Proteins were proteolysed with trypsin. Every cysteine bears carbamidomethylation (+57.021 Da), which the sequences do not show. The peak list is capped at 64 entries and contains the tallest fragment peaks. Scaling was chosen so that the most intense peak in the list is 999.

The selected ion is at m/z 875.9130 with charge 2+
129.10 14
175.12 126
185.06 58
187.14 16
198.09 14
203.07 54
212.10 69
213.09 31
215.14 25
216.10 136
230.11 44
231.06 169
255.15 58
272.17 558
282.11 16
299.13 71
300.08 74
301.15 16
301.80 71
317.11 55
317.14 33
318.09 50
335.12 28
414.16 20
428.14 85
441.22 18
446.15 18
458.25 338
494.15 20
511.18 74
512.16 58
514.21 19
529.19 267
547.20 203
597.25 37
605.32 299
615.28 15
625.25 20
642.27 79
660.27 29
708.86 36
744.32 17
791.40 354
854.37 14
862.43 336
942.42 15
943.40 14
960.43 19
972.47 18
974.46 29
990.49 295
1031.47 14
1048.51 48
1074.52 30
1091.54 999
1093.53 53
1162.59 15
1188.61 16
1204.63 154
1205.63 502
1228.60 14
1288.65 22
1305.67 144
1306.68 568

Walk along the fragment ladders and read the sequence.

The precursor is at m/z 875.9130, its charge is 2+, and its neutral mass is 1749.811 Da.

y series (read from the C-terminus; start 19.018, water plus a proton):
y1 175.12: +156.10 = R
y2 272.17: +97.05 = P
y3 458.25: +186.08 = W
y4 605.32: +147.07 = F
y5 791.40: +186.08 = W
y6 862.43: +71.03 = A
y7 990.49: +128.06 = Q
y8 1091.54: +101.05 = T
y9 1204.63: +113.09 = L/I
y10 1305.67: +101.04 = T
Beyond the last y ion, up to the whole peptide (MH+): 445.15 = residues left unassigned

b-ion ladder, read starting at the N-terminus, from a single proton (1.007):
b2 231.06: +230.05 = possibly D + D
b3 318.09: +87.03 = S
b4 446.15: +128.06 = Q
b5 547.20: +101.05 = T
b? 960.43: +413.23 = residues left unassigned

Result: <gap 230.05>SQTLTQAWFWPR, incomplete where a mass is shown. Leu and Ile weigh the same, so both are written L.

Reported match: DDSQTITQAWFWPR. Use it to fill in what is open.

230.05: DD, 230.054 by calculation
The peptide's calculated mass is 1749.811 Da.

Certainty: secure, 99%
Annotated peaks:
175.12 y1
187.14 internal TI-CO
198.09 internal SQ-H2O
203.07 a2
212.10 internal QT-H2O
215.14 internal TI
216.10 internal SQ
230.11 internal QT
231.06 b2
255.15 y2-NH3
272.17 y2
299.13 internal SQT-H2O
300.08 b3-H2O
301.15 internal TQA
317.14 internal SQT
318.09 b3
428.14 b4-H2O
441.22 y3-NH3
446.15 b4
458.25 y3
529.19 b5-H2O
547.20 b5
605.32 y4
642.27 b6-H2O
708.86 y11-NH3++
791.40 y5
862.43 y6
942.42 b9-H2O
943.40 b9-NH3
960.43 b9
990.49 y7
1074.52 y8-NH3
1091.54 y8
1204.63 y9
1288.65 y10-NH3
1305.67 y10